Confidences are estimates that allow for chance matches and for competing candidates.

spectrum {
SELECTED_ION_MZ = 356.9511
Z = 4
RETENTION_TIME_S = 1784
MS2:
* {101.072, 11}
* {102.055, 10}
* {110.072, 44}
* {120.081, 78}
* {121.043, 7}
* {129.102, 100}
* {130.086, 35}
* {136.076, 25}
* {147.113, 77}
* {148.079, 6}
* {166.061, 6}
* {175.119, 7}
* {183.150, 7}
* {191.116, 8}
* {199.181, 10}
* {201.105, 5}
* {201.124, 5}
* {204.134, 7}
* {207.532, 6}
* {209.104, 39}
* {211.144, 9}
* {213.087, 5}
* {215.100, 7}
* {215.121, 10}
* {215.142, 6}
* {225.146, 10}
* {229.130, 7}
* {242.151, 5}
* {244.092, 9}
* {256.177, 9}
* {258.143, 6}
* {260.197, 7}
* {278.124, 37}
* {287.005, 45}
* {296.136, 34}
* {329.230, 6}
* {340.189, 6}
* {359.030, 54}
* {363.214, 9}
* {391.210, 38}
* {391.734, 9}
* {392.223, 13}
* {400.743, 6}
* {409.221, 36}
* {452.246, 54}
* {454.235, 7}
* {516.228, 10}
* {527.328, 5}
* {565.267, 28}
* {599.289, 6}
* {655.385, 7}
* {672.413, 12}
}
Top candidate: AHSLLCQQRIQK (near certain, 99%)
Monoisotopic mass: 1423.7718 Da | Mass error: +2.4 ppm | Share of listed intensity explained: 55% | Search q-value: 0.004 | Protein: 7-methylguanosine phosphate-specific 5'-nucleotidase (Nt5c3b, Q3UFY7) | Residues the ladder does not order: A1-H2, Q8-Q11
Peak labels: 101.072 immonium Q | 110.072 immonium H | 129.102 y1-H2O | 130.086 y1-NH3 | 147.113 y1 | 201.124 internal-SL | 209.104 b2 | 242.151 internal-IQ | 258.143 y2-NH3 | 278.124 b3-H2O | 296.136 b3 | 391.210 b4-H2O | 400.743 y6++ | 409.221 b4 | 452.246 y7++ | 527.328 y4-NH3 | 655.385 y5-NH3 | 672.413 y5

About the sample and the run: Organism(s): Mus musculus. Sample details: strain: C57BL/10J; extract: SDS lysate, MED FASP LysC and trypsin digest. Proteins were proteolysed with trypsin. The measurements used Q Exactive HF as the mass spectrometer and HCD for fragmentation.